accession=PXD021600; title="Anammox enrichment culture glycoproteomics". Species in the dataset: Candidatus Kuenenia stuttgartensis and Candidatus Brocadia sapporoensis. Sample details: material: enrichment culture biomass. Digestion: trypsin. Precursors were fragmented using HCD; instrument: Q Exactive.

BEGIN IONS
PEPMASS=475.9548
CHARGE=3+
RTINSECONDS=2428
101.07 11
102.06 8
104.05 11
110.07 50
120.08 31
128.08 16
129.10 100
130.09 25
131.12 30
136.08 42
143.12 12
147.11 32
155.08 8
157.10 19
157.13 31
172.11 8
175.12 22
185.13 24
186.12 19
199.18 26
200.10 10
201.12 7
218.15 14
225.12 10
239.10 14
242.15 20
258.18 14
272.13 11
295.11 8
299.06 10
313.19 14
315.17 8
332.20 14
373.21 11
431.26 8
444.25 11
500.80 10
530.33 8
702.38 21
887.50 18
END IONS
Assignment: IQALLGKGDVVNAK (99%)
Formula: C63H112N18O19
Precursor mass error: +5.2 ppm
Share of listed intensity explained: 45%
Cleavages seen: 10 of 13
Source protein: Conserved hypothetical thioredoxin protein (KsCSTR_03830, Q1PXU8)
Observed mass: 1424.843 Da
Order taken from the database: I1-Q2, G6-K7, G8-D9
Peak assignments: 101.07: imm. Q, 129.10: y(1)-H2O, 130.09: y(1)-NH3, 147.11: y(1), 201.12: y(2)-NH3, 218.15: y(2), 225.12: b(2)-NH3, 242.15: b(2), 272.13: internal GDV, 313.19: b(3), 315.17: y(3)-NH3, 332.20: y(3), 431.26: y(4), 444.25: y(9)++, 500.80: y(10)++, 530.33: y(5), 702.38: y(7), 887.50: y(9)